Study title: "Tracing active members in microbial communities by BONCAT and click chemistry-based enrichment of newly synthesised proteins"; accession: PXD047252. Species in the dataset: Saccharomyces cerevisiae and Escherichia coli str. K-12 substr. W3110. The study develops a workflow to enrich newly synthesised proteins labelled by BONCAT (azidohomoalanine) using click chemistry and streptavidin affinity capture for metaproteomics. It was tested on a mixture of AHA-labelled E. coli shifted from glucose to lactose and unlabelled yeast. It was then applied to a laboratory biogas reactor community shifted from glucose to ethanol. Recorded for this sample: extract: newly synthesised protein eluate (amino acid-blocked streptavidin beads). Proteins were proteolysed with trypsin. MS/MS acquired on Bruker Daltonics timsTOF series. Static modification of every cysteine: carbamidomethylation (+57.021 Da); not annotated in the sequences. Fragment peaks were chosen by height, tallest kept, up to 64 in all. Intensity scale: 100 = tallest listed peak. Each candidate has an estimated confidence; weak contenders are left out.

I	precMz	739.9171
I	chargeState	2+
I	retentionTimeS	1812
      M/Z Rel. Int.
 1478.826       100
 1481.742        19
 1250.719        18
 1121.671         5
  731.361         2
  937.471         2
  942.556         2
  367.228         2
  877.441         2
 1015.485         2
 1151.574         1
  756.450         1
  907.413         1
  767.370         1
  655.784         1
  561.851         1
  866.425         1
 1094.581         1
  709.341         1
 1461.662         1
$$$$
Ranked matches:
1) IDEPALREGLPLR, 80%
2) none of these, 20%
Interpreted peaks:
1094.581 b10
1121.671 y10
1250.719 y11
1478.826 prec